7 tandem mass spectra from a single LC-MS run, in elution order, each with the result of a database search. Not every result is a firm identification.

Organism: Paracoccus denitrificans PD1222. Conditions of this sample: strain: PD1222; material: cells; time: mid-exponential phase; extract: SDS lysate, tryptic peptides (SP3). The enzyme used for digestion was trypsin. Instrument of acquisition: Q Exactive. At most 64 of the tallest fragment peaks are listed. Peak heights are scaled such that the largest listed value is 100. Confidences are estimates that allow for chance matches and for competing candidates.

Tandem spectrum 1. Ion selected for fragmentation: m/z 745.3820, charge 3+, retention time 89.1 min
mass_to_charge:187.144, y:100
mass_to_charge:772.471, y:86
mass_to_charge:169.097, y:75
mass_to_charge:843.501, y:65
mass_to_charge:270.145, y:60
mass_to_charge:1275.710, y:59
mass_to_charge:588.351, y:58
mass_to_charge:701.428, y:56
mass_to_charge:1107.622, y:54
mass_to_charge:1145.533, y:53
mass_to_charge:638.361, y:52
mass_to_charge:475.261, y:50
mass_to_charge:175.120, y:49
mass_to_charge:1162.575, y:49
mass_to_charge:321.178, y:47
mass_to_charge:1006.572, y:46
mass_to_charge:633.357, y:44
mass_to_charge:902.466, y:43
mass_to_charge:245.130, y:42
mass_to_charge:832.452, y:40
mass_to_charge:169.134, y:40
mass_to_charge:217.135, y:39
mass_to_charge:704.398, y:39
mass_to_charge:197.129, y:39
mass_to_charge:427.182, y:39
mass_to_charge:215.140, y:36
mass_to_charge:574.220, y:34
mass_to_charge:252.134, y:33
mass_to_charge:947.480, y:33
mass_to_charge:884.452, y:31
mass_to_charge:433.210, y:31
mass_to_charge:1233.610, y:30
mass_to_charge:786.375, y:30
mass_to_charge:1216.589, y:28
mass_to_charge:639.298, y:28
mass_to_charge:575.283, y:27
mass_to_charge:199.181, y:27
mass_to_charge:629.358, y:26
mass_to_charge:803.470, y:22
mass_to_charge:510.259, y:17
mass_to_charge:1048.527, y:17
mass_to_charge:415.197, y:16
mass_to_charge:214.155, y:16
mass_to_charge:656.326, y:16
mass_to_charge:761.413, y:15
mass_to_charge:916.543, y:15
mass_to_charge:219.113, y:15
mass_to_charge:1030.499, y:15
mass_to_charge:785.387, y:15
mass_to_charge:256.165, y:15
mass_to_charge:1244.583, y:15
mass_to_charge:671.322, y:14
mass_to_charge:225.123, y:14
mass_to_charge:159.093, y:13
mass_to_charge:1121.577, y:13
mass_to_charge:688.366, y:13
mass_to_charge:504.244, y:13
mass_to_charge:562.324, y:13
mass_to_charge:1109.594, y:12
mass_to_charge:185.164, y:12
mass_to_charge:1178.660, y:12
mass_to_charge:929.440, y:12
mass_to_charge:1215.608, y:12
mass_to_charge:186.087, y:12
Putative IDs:
#1 QLEGVEFVVANTDAQALQSSK, 99%
Molecular formula: C96H156N26O35
Intensity explained: 30%
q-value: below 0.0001
Identified fragments:
mass_to_charge:187.144, y:100, id:?
mass_to_charge:772.471, y:86, id:?
mass_to_charge:169.097, y:75, id:?
mass_to_charge:843.501, y:65, id:?
mass_to_charge:270.145, y:60, id:?
mass_to_charge:1275.710, y:59, id:?
mass_to_charge:588.351, y:58, id:?
mass_to_charge:701.428, y:56, id:?
mass_to_charge:1107.622, y:54, id:?
mass_to_charge:1145.533, y:53, id:y11-NH3
mass_to_charge:638.361, y:52, id:?
mass_to_charge:475.261, y:50, id:?
mass_to_charge:175.120, y:49, id:?
mass_to_charge:1162.575, y:49, id:y11
mass_to_charge:321.178, y:47, id:y3
mass_to_charge:1006.572, y:46, id:?
mass_to_charge:633.357, y:44, id:y6
mass_to_charge:902.466, y:43, id:b8
mass_to_charge:245.130, y:42, id:?
mass_to_charge:832.452, y:40, id:y8
mass_to_charge:169.134, y:40, id:?
mass_to_charge:217.135, y:39, id:?
mass_to_charge:704.398, y:39, id:?
mass_to_charge:197.129, y:39, id:?
mass_to_charge:427.182, y:39, id:?
mass_to_charge:215.140, y:36, id:?
mass_to_charge:574.220, y:34, id:?
mass_to_charge:252.134, y:33, id:?
mass_to_charge:947.480, y:33, id:y9
mass_to_charge:884.452, y:31, id:b8-H2O
mass_to_charge:433.210, y:31, id:GVEF internal
mass_to_charge:1233.610, y:30, id:y12
mass_to_charge:786.375, y:30, id:b7-NH3
mass_to_charge:1216.589, y:28, id:y12-NH3
mass_to_charge:639.298, y:28, id:b6-NH3
mass_to_charge:575.283, y:27, id:?
mass_to_charge:199.181, y:27, id:?
mass_to_charge:629.358, y:26, id:?
mass_to_charge:803.470, y:22, id:?
mass_to_charge:510.259, y:17, id:b5-NH3
mass_to_charge:1048.527, y:17, id:y10
mass_to_charge:415.197, y:16, id:?
mass_to_charge:214.155, y:16, id:a2
mass_to_charge:656.326, y:16, id:b6
mass_to_charge:761.413, y:15, id:y7
mass_to_charge:916.543, y:15, id:?
mass_to_charge:219.113, y:15, id:?
mass_to_charge:1030.499, y:15, id:?
mass_to_charge:785.387, y:15, id:b7-H2O
mass_to_charge:256.165, y:15, id:?
mass_to_charge:1244.583, y:15, id:?
mass_to_charge:671.322, y:14, id:?
mass_to_charge:225.123, y:14, id:y4^2
mass_to_charge:159.093, y:13, id:?
mass_to_charge:1121.577, y:13, id:?
mass_to_charge:688.366, y:13, id:?
mass_to_charge:504.244, y:13, id:?
mass_to_charge:562.324, y:13, id:y5
mass_to_charge:1109.594, y:12, id:?
mass_to_charge:185.164, y:12, id:?
mass_to_charge:1178.660, y:12, id:?
mass_to_charge:929.440, y:12, id:?
mass_to_charge:1215.608, y:12, id:y12-H2O
mass_to_charge:186.087, y:12, id:?
Likely also present: TIPATYAAIITAAGR (2+), giving 175.120 is y1; 215.140 is b2; 475.261 is y5; 588.351 is y6; 701.428 is y7; 772.471 is y8; 843.501 is y9; 1006.572 is y10; 1107.622 is y11; 1178.660 is y12; 1275.710 is y13

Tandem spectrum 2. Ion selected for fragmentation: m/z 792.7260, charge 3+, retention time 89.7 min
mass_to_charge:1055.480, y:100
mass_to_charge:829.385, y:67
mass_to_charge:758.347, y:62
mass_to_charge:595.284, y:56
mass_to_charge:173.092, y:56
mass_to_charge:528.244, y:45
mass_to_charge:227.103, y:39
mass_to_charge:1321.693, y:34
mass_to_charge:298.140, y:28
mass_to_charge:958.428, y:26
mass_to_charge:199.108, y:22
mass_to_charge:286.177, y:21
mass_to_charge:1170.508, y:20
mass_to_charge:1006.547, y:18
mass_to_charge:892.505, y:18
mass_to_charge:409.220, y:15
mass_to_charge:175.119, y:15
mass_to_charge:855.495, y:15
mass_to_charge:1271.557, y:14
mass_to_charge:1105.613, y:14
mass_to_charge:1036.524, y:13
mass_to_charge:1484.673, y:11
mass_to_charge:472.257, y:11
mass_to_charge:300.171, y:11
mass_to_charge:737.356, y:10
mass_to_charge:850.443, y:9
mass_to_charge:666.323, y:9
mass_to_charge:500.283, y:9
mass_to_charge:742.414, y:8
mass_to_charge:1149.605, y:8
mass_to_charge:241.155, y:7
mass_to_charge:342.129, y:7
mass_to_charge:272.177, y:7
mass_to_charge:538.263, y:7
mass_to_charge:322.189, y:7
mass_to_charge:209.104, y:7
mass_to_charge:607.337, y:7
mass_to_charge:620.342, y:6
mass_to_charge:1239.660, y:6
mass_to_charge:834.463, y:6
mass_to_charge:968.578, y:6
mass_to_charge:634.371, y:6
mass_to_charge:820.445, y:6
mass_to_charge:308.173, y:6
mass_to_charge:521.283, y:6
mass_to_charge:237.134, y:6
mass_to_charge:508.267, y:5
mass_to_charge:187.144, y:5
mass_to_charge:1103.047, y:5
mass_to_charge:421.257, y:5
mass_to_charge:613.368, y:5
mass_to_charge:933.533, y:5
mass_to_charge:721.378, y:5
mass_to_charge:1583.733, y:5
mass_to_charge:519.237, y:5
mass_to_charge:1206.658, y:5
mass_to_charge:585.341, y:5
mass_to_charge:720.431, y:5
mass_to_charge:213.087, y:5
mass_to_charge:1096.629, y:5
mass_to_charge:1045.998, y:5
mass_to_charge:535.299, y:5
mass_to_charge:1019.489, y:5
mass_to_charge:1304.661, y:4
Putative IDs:
#1 TALWIAHVNVTDPEAYGEYAR, 99%
Molecular formula: C108H158N28O33
Intensity explained: 81%
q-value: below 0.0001
Identified fragments:
mass_to_charge:1055.480, y:100, id:y9
mass_to_charge:829.385, y:67, id:y7
mass_to_charge:758.347, y:62, id:y6
mass_to_charge:595.284, y:56, id:y5
mass_to_charge:173.092, y:56, id:b2
mass_to_charge:528.244, y:45, id:y9^2
mass_to_charge:227.103, y:39, id:PE internal
mass_to_charge:1321.693, y:34, id:b12
mass_to_charge:298.140, y:28, id:PEA internal
mass_to_charge:958.428, y:26, id:y8
mass_to_charge:199.108, y:22, id:PE-CO internal
mass_to_charge:286.177, y:21, id:b3
mass_to_charge:1170.508, y:20, id:y10
mass_to_charge:1006.547, y:18, id:b9
mass_to_charge:892.505, y:18, id:b8
mass_to_charge:409.220, y:15, id:y3
mass_to_charge:175.119, y:15, id:y1
mass_to_charge:855.495, y:15, id:?
mass_to_charge:1271.557, y:14, id:y11
mass_to_charge:1105.613, y:14, id:b10
mass_to_charge:1036.524, y:13, id:?
mass_to_charge:1484.673, y:11, id:y13
mass_to_charge:472.257, y:11, id:b4
mass_to_charge:300.171, y:11, id:LW internal
mass_to_charge:737.356, y:10, id:?
mass_to_charge:850.443, y:9, id:?
mass_to_charge:666.323, y:9, id:?
mass_to_charge:500.283, y:9, id:?
mass_to_charge:742.414, y:8, id:?
mass_to_charge:1149.605, y:8, id:?
mass_to_charge:241.155, y:7, id:?
mass_to_charge:342.129, y:7, id:DPE internal
mass_to_charge:272.177, y:7, id:LW-CO internal
mass_to_charge:538.263, y:7, id:y4
mass_to_charge:322.189, y:7, id:IAH internal
mass_to_charge:209.104, y:7, id:AH internal
mass_to_charge:607.337, y:7, id:?
mass_to_charge:620.342, y:6, id:?
mass_to_charge:1239.660, y:6, id:?
mass_to_charge:834.463, y:6, id:?
mass_to_charge:968.578, y:6, id:?
mass_to_charge:634.371, y:6, id:?
mass_to_charge:820.445, y:6, id:?
mass_to_charge:308.173, y:6, id:AHV internal
mass_to_charge:521.283, y:6, id:?
mass_to_charge:237.134, y:6, id:HV internal
mass_to_charge:508.267, y:5, id:WIAH internal
mass_to_charge:187.144, y:5, id:?
mass_to_charge:1103.047, y:5, id:?
mass_to_charge:421.257, y:5, id:IAHV internal
mass_to_charge:613.368, y:5, id:?
mass_to_charge:933.533, y:5, id:?
mass_to_charge:721.378, y:5, id:?
mass_to_charge:1583.733, y:5, id:y14
mass_to_charge:519.237, y:5, id:y9-H2O^2
mass_to_charge:1206.658, y:5, id:b11
mass_to_charge:585.341, y:5, id:b5
mass_to_charge:720.431, y:5, id:?
mass_to_charge:213.087, y:5, id:DP internal
mass_to_charge:1096.629, y:5, id:?
mass_to_charge:1045.998, y:5, id:y18^2
mass_to_charge:535.299, y:5, id:?
mass_to_charge:1019.489, y:5, id:?
mass_to_charge:1304.661, y:4, id:b12-NH3

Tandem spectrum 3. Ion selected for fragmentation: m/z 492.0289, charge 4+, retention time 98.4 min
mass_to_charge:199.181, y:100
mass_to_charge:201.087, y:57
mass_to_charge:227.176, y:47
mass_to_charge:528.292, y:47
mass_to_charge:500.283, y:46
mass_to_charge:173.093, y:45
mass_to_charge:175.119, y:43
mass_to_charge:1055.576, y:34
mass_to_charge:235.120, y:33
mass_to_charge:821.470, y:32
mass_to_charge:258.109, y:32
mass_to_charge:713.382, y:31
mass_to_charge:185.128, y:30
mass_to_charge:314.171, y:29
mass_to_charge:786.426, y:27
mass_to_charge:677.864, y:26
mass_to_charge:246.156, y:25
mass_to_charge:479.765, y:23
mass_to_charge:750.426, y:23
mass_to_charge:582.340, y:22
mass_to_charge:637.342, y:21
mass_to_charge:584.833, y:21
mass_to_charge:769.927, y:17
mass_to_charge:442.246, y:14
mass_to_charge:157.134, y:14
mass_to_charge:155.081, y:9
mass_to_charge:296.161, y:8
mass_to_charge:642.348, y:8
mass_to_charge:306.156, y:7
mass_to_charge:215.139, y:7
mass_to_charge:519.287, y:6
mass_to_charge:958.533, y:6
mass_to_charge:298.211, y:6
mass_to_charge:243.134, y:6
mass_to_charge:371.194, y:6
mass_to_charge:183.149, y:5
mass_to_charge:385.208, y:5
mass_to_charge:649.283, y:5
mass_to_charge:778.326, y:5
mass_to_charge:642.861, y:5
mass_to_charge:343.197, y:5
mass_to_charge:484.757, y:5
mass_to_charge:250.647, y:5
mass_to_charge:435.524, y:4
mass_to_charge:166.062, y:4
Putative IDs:
#1 LLAELAADLPHALHPLDR, 99%
Molecular formula: C89H145N25O25
Intensity explained: 85%
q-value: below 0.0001
Identified fragments:
mass_to_charge:199.181, y:100, id:a2
mass_to_charge:201.087, y:57, id:AE internal
mass_to_charge:227.176, y:47, id:b2
mass_to_charge:528.292, y:47, id:y9^2
mass_to_charge:500.283, y:46, id:y4
mass_to_charge:173.093, y:45, id:AE-CO internal
mass_to_charge:175.119, y:43, id:y1
mass_to_charge:1055.576, y:34, id:y9
mass_to_charge:235.120, y:33, id:PH internal
mass_to_charge:821.470, y:32, id:y7
mass_to_charge:258.109, y:32, id:AAD internal
mass_to_charge:713.382, y:31, id:y13^2
mass_to_charge:185.128, y:30, id:LA internal
mass_to_charge:314.171, y:29, id:LAE internal
mass_to_charge:786.426, y:27, id:?
mass_to_charge:677.864, y:26, id:y12^2
mass_to_charge:246.156, y:25, id:?
mass_to_charge:479.765, y:23, id:y8^2
mass_to_charge:750.426, y:23, id:y6
mass_to_charge:582.340, y:22, id:?
mass_to_charge:637.342, y:21, id:y5
mass_to_charge:584.833, y:21, id:y10^2
mass_to_charge:769.927, y:17, id:y14^2
mass_to_charge:442.246, y:14, id:?
mass_to_charge:157.134, y:14, id:LA-CO internal
mass_to_charge:155.081, y:9, id:?
mass_to_charge:296.161, y:8, id:LAE-H2O internal
mass_to_charge:642.348, y:8, id:y11^2
mass_to_charge:306.156, y:7, id:PHA internal
mass_to_charge:215.139, y:7, id:EL-CO internal
mass_to_charge:519.287, y:6, id:y9-H2O^2
mass_to_charge:958.533, y:6, id:?
mass_to_charge:298.211, y:6, id:b3
mass_to_charge:243.134, y:6, id:EL internal
mass_to_charge:371.194, y:6, id:LAAD internal
mass_to_charge:183.149, y:5, id:?
mass_to_charge:385.208, y:5, id:AELA internal
mass_to_charge:649.283, y:5, id:?
mass_to_charge:778.326, y:5, id:?
mass_to_charge:642.861, y:5, id:?
mass_to_charge:343.197, y:5, id:?
mass_to_charge:484.757, y:5, id:?
mass_to_charge:250.647, y:5, id:y4^2
mass_to_charge:435.524, y:4, id:?
mass_to_charge:166.062, y:4, id:?

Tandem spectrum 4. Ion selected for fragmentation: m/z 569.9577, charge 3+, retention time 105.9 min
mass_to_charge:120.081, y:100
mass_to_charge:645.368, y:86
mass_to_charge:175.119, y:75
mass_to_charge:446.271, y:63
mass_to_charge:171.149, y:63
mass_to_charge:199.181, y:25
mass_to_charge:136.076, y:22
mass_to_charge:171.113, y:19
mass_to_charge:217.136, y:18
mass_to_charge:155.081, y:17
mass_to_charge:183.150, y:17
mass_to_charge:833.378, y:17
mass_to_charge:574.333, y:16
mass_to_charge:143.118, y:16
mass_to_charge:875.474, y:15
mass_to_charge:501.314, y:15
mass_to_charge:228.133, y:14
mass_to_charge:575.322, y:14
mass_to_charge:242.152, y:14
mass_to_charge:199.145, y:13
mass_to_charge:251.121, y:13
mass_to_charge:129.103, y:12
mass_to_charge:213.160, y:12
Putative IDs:
#1 VVGDMALM(+15.99)MVAQGLTR, 50%
#2 VVGDM(+15.99)ALMMVAQGLTR, 35%
#3 another sequence or form, 15%
The fragments leave the site open.
Identified fragments for the first candidate:
mass_to_charge:120.081, y:100, id:?
mass_to_charge:645.368, y:86, id:y6
mass_to_charge:175.119, y:75, id:y1
mass_to_charge:446.271, y:63, id:y4
mass_to_charge:171.149, y:63, id:a2
mass_to_charge:199.181, y:25, id:?
mass_to_charge:136.076, y:22, id:?
mass_to_charge:171.113, y:19, id:VA internal
mass_to_charge:217.136, y:18, id:?
mass_to_charge:155.081, y:17, id:?
mass_to_charge:183.150, y:17, id:?
mass_to_charge:833.378, y:17, id:b8
mass_to_charge:574.333, y:16, id:y5
mass_to_charge:143.118, y:16, id:VA-CO internal
mass_to_charge:875.474, y:15, id:y8
mass_to_charge:501.314, y:15, id:?
mass_to_charge:228.133, y:14, id:?
mass_to_charge:575.322, y:14, id:?
mass_to_charge:242.152, y:14, id:?
mass_to_charge:199.145, y:13, id:b2
mass_to_charge:251.121, y:13, id:?
mass_to_charge:129.103, y:12, id:?
mass_to_charge:213.160, y:12, id:?

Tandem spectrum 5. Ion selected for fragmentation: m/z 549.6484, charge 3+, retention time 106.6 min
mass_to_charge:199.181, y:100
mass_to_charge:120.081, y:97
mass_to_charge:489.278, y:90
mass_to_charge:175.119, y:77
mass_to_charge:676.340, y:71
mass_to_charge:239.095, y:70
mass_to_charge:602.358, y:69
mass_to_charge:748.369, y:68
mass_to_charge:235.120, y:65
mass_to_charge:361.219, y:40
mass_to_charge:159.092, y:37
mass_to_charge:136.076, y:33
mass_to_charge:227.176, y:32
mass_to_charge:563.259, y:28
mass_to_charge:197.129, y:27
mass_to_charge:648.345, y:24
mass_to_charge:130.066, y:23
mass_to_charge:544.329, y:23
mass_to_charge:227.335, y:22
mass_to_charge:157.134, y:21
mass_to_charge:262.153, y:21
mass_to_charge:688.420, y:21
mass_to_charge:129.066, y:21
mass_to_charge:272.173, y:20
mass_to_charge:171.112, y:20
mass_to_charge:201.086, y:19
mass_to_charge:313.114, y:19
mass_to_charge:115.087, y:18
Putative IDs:
#1 VPYPQYLALLQVSR, 99%
Molecular formula: C78H123N19O20
Intensity explained: 36%
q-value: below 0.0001
Identified fragments:
mass_to_charge:199.181, y:100, id:?
mass_to_charge:120.081, y:97, id:?
mass_to_charge:489.278, y:90, id:y4
mass_to_charge:175.119, y:77, id:y1
mass_to_charge:676.340, y:71, id:?
mass_to_charge:239.095, y:70, id:?
mass_to_charge:602.358, y:69, id:y5
mass_to_charge:748.369, y:68, id:b6
mass_to_charge:235.120, y:65, id:?
mass_to_charge:361.219, y:40, id:y3
mass_to_charge:159.092, y:37, id:?
mass_to_charge:136.076, y:33, id:immonium Y
mass_to_charge:227.176, y:32, id:?
mass_to_charge:563.259, y:28, id:?
mass_to_charge:197.129, y:27, id:b2
mass_to_charge:648.345, y:24, id:?
mass_to_charge:130.066, y:23, id:?
mass_to_charge:544.329, y:23, id:?
mass_to_charge:227.335, y:22, id:?
mass_to_charge:157.134, y:21, id:?
mass_to_charge:262.153, y:21, id:y2
mass_to_charge:688.420, y:21, id:?
mass_to_charge:129.066, y:21, id:?
mass_to_charge:272.173, y:20, id:?
mass_to_charge:171.112, y:20, id:?
mass_to_charge:201.086, y:19, id:?
mass_to_charge:313.114, y:19, id:?
mass_to_charge:115.087, y:18, id:?

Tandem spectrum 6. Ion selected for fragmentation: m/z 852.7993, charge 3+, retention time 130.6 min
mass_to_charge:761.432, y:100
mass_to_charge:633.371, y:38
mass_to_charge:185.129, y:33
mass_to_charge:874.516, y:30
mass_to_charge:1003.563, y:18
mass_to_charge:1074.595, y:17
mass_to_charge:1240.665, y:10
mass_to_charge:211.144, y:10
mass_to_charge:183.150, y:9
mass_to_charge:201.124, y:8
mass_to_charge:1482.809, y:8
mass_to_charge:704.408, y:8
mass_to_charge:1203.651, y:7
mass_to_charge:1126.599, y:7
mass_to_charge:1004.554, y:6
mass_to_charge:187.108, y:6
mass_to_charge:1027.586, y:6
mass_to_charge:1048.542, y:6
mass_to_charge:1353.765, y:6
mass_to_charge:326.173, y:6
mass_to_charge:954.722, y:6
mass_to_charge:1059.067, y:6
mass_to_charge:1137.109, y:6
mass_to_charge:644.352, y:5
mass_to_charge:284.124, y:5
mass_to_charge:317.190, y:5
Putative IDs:
#1 IAVSALSYHLANLEAEIGAPLFTR, 90%
Molecular formula: C117H186N30O34
Intensity explained: 87%
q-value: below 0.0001
Identified fragments:
mass_to_charge:761.432, y:100, id:y7
mass_to_charge:633.371, y:38, id:y5
mass_to_charge:185.129, y:33, id:b2
mass_to_charge:874.516, y:30, id:y8
mass_to_charge:1003.563, y:18, id:y9
mass_to_charge:1074.595, y:17, id:y10
mass_to_charge:1240.665, y:10, id:b12
mass_to_charge:211.144, y:10, id:PL internal
mass_to_charge:183.150, y:9, id:PL-CO internal
mass_to_charge:201.124, y:8, id:LS internal
mass_to_charge:1482.809, y:8, id:b14
mass_to_charge:704.408, y:8, id:y6
mass_to_charge:1203.651, y:7, id:y11
mass_to_charge:1126.599, y:7, id:?
mass_to_charge:1004.554, y:6, id:?
mass_to_charge:187.108, y:6, id:VS internal
mass_to_charge:1027.586, y:6, id:?
mass_to_charge:1048.542, y:6, id:?
mass_to_charge:1353.765, y:6, id:b13
mass_to_charge:326.173, y:6, id:?
mass_to_charge:954.722, y:6, id:?
mass_to_charge:1059.067, y:6, id:b21-NH3^2
mass_to_charge:1137.109, y:6, id:y21^2
mass_to_charge:644.352, y:5, id:?
mass_to_charge:284.124, y:5, id:?
mass_to_charge:317.190, y:5, id:y5^2

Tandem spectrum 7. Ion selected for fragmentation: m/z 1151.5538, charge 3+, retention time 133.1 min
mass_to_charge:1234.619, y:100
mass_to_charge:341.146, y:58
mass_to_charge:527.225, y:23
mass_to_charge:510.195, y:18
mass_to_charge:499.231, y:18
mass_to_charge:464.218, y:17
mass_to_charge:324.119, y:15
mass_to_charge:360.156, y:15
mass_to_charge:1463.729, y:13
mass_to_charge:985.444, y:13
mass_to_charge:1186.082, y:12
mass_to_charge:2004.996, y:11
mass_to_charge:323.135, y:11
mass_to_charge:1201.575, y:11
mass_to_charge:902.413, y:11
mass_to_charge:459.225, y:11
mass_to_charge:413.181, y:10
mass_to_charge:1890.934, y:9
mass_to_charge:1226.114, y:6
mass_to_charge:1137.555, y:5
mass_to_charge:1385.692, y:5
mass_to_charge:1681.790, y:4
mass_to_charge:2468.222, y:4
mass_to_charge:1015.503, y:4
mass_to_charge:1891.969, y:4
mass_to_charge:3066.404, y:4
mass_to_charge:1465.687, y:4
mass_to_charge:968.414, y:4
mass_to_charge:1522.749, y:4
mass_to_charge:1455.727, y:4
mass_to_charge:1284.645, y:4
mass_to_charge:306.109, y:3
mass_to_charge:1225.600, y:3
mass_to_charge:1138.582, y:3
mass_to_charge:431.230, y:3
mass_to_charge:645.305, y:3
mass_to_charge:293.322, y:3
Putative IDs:
#1 NPEWPDFVPPGPDNPLGTHALWLSWQYYR, 90%
Molecular formula: C165H222N40O43
Intensity explained: 88%
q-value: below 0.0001
Identified fragments:
mass_to_charge:1234.619, y:100, id:y21^2
mass_to_charge:341.146, y:58, id:b3
mass_to_charge:527.225, y:23, id:b4
mass_to_charge:510.195, y:18, id:b4-NH3
mass_to_charge:499.231, y:18, id:a4
mass_to_charge:464.218, y:17, id:?
mass_to_charge:324.119, y:15, id:b3-NH3
mass_to_charge:360.156, y:15, id:PDF internal
mass_to_charge:1463.729, y:13, id:y25^2
mass_to_charge:985.444, y:13, id:b8
mass_to_charge:1186.082, y:12, id:y20^2
mass_to_charge:2004.996, y:11, id:y16
mass_to_charge:323.135, y:11, id:b3-H2O
mass_to_charge:1201.575, y:11, id:y8
mass_to_charge:902.413, y:11, id:y6
mass_to_charge:459.225, y:11, id:PDFV internal
mass_to_charge:413.181, y:10, id:PEW internal
mass_to_charge:1890.934, y:9, id:y15
mass_to_charge:1226.114, y:6, id:y21-NH3^2
mass_to_charge:1137.555, y:5, id:y19^2
mass_to_charge:1385.692, y:5, id:y10
mass_to_charge:1681.790, y:4, id:?
mass_to_charge:2468.222, y:4, id:y21
mass_to_charge:1015.503, y:4, id:y7
mass_to_charge:1891.969, y:4, id:?
mass_to_charge:3066.404, y:4, id:?
mass_to_charge:1465.687, y:4, id:?
mass_to_charge:968.414, y:4, id:b8-NH3
mass_to_charge:1522.749, y:4, id:y11
mass_to_charge:1455.727, y:4, id:?
mass_to_charge:1284.645, y:4, id:?
mass_to_charge:306.109, y:3, id:?
mass_to_charge:1225.600, y:3, id:y21-H2O^2
mass_to_charge:1138.582, y:3, id:?
mass_to_charge:431.230, y:3, id:?
mass_to_charge:645.305, y:3, id:?
mass_to_charge:293.322, y:3, id:?